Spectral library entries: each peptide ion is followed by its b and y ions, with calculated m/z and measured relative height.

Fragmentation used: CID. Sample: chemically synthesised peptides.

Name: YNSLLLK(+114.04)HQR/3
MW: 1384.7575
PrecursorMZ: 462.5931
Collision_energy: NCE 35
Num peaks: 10
278.114 13 b2
303.178 2 y2
341.691 3 y4^2
365.146 2 b3
398.233 7 y5^2
440.236 3 y3
454.775 13 y6^2
511.317 10 y7^2
554.833 100 y8^2
611.854 20 y9^2

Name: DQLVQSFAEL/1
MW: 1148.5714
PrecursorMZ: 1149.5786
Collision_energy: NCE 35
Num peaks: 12
357.177 1 b3
456.245 3 b4
566.282 2 y5
584.304 7 b5
671.336 6 b6
694.341 16 y6
793.409 5 y7
818.404 20 b7
889.441 35 b8
906.493 5 y8
1018.484 100 b9
1034.552 13 y9

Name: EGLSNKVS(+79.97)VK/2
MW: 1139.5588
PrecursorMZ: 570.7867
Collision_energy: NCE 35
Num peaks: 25
187.071 14 b2
246.181 34 y2
300.155 15 b3
315.166 30 b6^2
320.675 5 y5^2
364.701 1 b7^2
377.697 5 y6^2
387.187 9 b4
413.180 100 y3
421.213 17 y7^2
448.200 15 b8^2
477.755 60 y8^2
497.734 21 b9^2
501.230 11 b5
506.265 49 y9^2
512.248 48 y4
629.325 15 b6
640.343 15 y5
728.394 40 b7
754.386 25 y6
841.418 39 y7
895.392 5 b8
954.502 4 y8
994.461 15 b9
1011.523 4 y9

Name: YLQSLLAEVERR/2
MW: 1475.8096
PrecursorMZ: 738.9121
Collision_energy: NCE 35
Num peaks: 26
277.155 18 b2
331.220 100 y2
380.209 3 y6^2
405.213 20 b3
436.751 8 y7^2
460.263 9 y3
492.245 14 b4
493.293 15 y8^2
536.809 26 y9^2
559.331 76 y4
600.838 35 y10^2
605.329 14 b5
651.856 3 b11^2
657.380 26 y11^2
688.374 20 y5
718.413 22 b6
759.411 30 y6
789.451 8 b7
872.495 31 y7
918.493 15 b8
985.579 7 y8
1017.562 15 b9
1072.611 18 y9
1146.604 18 b10
1200.670 7 y10
1302.705 62 b11

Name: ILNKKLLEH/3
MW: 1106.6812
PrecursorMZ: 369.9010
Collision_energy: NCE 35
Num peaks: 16
156.077 11 y1
199.605 19 y3^2
227.175 9 b2
256.147 5 y4^2
285.119 2 y2
299.208 4 b5^2
320.195 3 y5^2
355.750 6 b6^2
384.242 3 y6^2
398.203 7 y3
441.264 73 y7^2
476.813 2 b8^2
497.806 100 y8^2
511.287 9 y4
597.408 3 b5
639.382 4 y5

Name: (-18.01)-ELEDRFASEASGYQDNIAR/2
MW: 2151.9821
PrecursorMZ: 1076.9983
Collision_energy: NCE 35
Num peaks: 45
359.240 1 y3
469.193 5 b4
473.283 39 y4
512.246 1 y9^2
565.759 2 b10^2
588.310 3 y5
609.275 2 b11^2
612.286 2 y11^2
625.294 7 b5
637.786 2 b12^2
655.802 3 y12^2
691.321 1 y13^2
716.369 3 y6
719.318 3 b13^2
764.855 2 y14^2
772.362 6 b6
783.347 3 b14^2
840.860 4 b15^2
843.400 100 b7
879.432 4 y7
897.882 2 b16^2
900.419 33 y16^2
930.432 14 b8
936.453 11 y8
954.424 4 b17^2
964.940 9 y17^2
989.943 2 b18^2
1021.482 4 y18^2
1023.485 15 y9
1059.474 81 b9
1094.522 21 y10
1130.511 9 b10
1217.543 5 b11
1223.565 6 y11
1274.565 4 b12
1310.597 13 y12
1381.634 9 y13
1437.628 4 b13
1528.703 7 y14
1565.687 5 b14
1680.714 46 b15
1684.804 1 y15
1794.757 3 b16
1907.841 1 b17
1978.878 5 b18

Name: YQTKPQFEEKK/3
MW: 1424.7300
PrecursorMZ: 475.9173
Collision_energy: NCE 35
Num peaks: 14
147.113 2 y1
275.208 11 y2
292.129 14 b2
393.177 1 b3
404.250 2 y3
453.240 3 y7^2
517.287 5 y8^2
533.293 1 y4
567.811 100 y9^2
576.272 5 b9^2
631.841 10 y10^2
640.320 4 b10^2
680.361 1 y5
905.473 4 y7

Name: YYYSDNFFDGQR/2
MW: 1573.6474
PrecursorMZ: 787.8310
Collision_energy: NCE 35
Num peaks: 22
303.178 1 y2
327.134 32 b2
360.199 27 y3
442.206 6 y7^2
475.226 30 y4
490.197 18 b3
543.236 2 y9^2
577.229 7 b4
622.294 58 y5
624.768 84 y10^2
692.256 17 b5
706.299 10 y11^2
769.363 48 y6
806.299 5 b6
883.406 39 y7
953.368 11 b7
998.433 33 y8
1085.465 86 y9
1100.436 11 b8
1215.463 20 b9
1248.528 100 y10
1400.543 9 b11

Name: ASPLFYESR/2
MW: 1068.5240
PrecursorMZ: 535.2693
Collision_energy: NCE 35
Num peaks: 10
262.151 1 y2
369.213 2 b4
391.194 2 y3
456.235 100 y7^2
516.282 5 b5
554.257 7 y4
679.345 1 b6
701.325 7 y5
814.409 1 y6
911.462 5 y7

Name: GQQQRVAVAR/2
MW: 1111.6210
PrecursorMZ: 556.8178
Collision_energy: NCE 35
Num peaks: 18
175.119 34 y1
186.087 20 b2
246.156 28 y2
314.146 6 b3
345.224 10 y3
349.191 6 b6^2
384.709 7 b7^2
400.248 7 y7^2
416.262 57 y4
442.204 7 b4
464.278 14 y8^2
515.330 51 y5
528.307 16 y9^2
598.306 10 b5
697.374 17 b6
768.411 30 b7
867.480 77 b8
938.517 100 b9

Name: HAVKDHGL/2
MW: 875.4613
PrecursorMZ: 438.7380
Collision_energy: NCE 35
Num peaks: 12
189.123 6 y2
209.103 84 b2
308.172 15 b3
326.182 31 y3
344.680 87 b6^2
370.208 10 y7^2
373.191 74 b7^2
551.294 24 b5
569.304 25 y5
668.373 100 y6
688.353 10 b6
739.410 49 y7

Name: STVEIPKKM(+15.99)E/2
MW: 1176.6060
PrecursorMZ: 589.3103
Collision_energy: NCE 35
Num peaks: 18
295.096 89 y2
324.673 3 y5^2
378.219 2 b7^2
417.198 1 b4
423.191 100 y3
442.266 11 b8^2
445.736 2 y7^2
495.270 2 y8^2
515.784 27 b9^2
530.282 4 b5
545.794 14 y9^2
551.286 5 y4
627.335 2 b6
648.339 2 y5
755.430 67 b7
761.423 5 y6
883.525 80 b8
1030.560 31 b9

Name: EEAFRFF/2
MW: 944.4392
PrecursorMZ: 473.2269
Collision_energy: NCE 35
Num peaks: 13
166.086 81 y1
259.092 15 b2
308.666 7 y4^2
313.155 87 y2
330.130 4 b3
344.184 63 y5^2
390.687 79 b6^2
408.706 6 y6^2
469.256 84 y3
616.324 100 y4
633.299 4 b5
687.361 51 y5
780.367 16 b6

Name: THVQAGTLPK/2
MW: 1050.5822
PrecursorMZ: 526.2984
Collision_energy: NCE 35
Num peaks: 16
239.114 51 b2
244.166 14 y2
338.182 29 b3
357.250 3 y3
404.719 1 b8^2
458.297 2 y4
466.241 6 b4
475.775 21 y9^2
515.319 11 y5
537.278 4 b5
586.356 11 y6
594.299 1 b6
695.347 4 b7
714.414 40 y7
808.431 23 b8
813.483 100 y8